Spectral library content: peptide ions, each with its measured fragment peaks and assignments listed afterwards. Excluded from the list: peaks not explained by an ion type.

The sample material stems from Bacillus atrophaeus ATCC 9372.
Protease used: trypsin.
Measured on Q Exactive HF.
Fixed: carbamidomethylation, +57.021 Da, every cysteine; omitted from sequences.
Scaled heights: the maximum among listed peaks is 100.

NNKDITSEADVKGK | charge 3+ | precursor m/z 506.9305
129.103[100] y1-H2O+
130.086[23] y1-NH3+
147.113[30] y1+
204.134[15] y2+
332.228[19] y3+
431.298[13] y4+
546.321[24] y5+
585.296[15] b5+
617.361[43] y6+
746.404[18] y7+
833.432[23] y8+
ID confidence: very strong

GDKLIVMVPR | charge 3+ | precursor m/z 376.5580
84.081[70] imm(K-NH3)
86.097[100] imm(L/I)
104.053[30] imm(M)
175.119[51] y1+
255.145[26] y2-NH3+
272.171[73] y2+
283.138[11] b3-H2O+
301.149[7] b3+
371.239[34] y3+
396.223[27] b4-H2O+
414.234[31] b4+
499.322[11] a5+
502.280[86] y4+
509.304[6] b5-H2O+
527.319[32] b5+
601.347[11] y5+
626.385[12] b6+
757.430[6] b7+
ID confidence: very strong

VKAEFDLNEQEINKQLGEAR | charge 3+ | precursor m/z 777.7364
175.119[17] y1+
228.171[29] b2+
246.156[34] y2+
299.207[10] b3+
357.176[15] int LNE
432.217[20] y4+
545.302[19] y5+
673.365[30] y6+
764.890[10] y13++
801.448[12] y7+
821.426[18] y14++
878.935[16] y15++
915.501[27] y8+
952.468[20] y16++
1016.996[18] y17++
1017.498[26] y17++ iso1
1028.579[18] y9+
1043.995[14] y18-NH3++
1052.517[100] y18++
1285.671[12] y11+
1528.751[9] y13+
ID confidence: very strong

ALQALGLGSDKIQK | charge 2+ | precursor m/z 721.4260
101.071[33] imm(Q)
129.102[24] y1-H2O+
130.086[14] y1-NH3+
147.112[21] y1+
157.133[26] a2+
185.128[25] b2+
200.103[13] int QA
242.150[11] int LQ
258.144[11] y2-NH3+
275.172[8] y2+
285.194[5] a3+
296.163[7] b3-NH3+
313.186[60] b3+
367.200[9] b4-NH3+
384.223[50] b4+
388.257[6] y3+
426.273[5] int LQAL
469.313[12] a5+
497.308[10] b5+
516.349[15] y4+
529.818[7] y10++
554.332[12] b6+
620.352[9] y12-H2O++
620.848[18] y12-NH3++
712.417[7] precursor-H2O++
718.415[8] y6+
775.429[50] y7+
888.515[19] y8+
927.530[6] y9-H2O+
945.534[100] y9+
1058.618[36] y10+
1129.653[35] y11+
1167.663[5] b12+
ID confidence: very strong

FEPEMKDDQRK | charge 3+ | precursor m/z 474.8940
102.056[14] imm(E)
120.081[84] imm(F)
129.102[100] y1-H2O+
249.123[64] a2+
277.118[21] b2+
382.857[21] y9+++
431.271[25] y3+
516.248[16] y8-H2O++
525.261[10] y8++
573.782[75] y9++
661.321[17] y5+
789.424[19] y6+
920.461[19] y7+
ID confidence: very strong

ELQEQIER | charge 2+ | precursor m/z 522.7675
84.045[22] imm(E-H2O)
86.097[47] imm(L/I)
101.071[28] imm(Q)
175.118[100] y1+
215.138[30] a2+
225.123[15] b2-H2O+
304.161[44] y2+
353.180[28] b3-H2O+
392.702[28] y6-H2O++
417.245[17] y3+
513.774[28] precursor-H2O++
674.349[36] y5+
785.367[17] y6-NH3+
802.413[33] y6+
ID confidence: very strong